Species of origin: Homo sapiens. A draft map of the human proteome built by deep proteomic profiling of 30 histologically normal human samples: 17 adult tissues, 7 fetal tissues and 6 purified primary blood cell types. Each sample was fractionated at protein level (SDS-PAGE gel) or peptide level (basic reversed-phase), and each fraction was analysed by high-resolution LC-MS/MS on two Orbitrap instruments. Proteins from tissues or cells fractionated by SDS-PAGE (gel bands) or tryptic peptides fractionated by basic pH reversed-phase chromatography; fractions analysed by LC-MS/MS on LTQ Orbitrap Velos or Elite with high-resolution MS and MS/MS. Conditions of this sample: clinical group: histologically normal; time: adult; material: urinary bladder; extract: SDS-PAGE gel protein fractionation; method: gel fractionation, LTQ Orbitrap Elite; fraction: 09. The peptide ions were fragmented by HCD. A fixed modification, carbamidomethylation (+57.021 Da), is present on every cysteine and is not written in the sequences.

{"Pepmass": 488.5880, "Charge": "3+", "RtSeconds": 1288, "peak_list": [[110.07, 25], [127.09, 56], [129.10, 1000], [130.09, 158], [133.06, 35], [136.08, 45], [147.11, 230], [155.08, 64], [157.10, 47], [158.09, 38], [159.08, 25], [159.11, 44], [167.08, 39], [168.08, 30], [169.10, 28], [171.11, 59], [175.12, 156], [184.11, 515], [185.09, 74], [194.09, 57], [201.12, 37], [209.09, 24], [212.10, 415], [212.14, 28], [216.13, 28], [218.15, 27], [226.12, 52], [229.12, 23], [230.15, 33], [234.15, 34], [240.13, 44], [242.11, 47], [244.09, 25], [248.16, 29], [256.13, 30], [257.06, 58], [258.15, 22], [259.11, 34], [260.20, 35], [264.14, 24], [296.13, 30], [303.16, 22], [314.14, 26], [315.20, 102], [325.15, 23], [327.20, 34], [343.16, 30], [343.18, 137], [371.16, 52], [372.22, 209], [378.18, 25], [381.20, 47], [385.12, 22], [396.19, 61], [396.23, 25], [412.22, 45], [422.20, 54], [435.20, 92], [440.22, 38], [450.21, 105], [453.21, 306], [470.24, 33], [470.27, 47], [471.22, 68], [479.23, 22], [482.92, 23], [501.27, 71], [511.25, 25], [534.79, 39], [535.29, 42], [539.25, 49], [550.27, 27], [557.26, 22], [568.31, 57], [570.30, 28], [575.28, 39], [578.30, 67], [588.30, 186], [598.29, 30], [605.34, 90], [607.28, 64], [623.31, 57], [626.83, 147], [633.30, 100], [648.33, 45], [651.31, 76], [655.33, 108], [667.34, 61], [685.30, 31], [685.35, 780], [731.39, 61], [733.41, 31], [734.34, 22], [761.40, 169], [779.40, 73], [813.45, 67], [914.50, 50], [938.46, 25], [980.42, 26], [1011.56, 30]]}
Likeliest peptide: [Carbamyl]-APLAGPTQSQPPTR
Probability: 70%
Lower-ranked matches: none
Measured neutral mass: 1462.742 Da
Peak identities: 158.09: y1-NH3, 175.12: y1, 184.11: a2, 194.09: b2-H2O, 212.10: b2, 226.12: int. AGP, 256.13: int. GPT, 343.18: y6++, 396.23: b4, 470.27: y4, 482.92: prec-NH3+++, 570.30: y11++, 626.83: y12++, 667.34: y6-H2O, 685.35: y6, 761.40: b8-H2O, 779.40: b8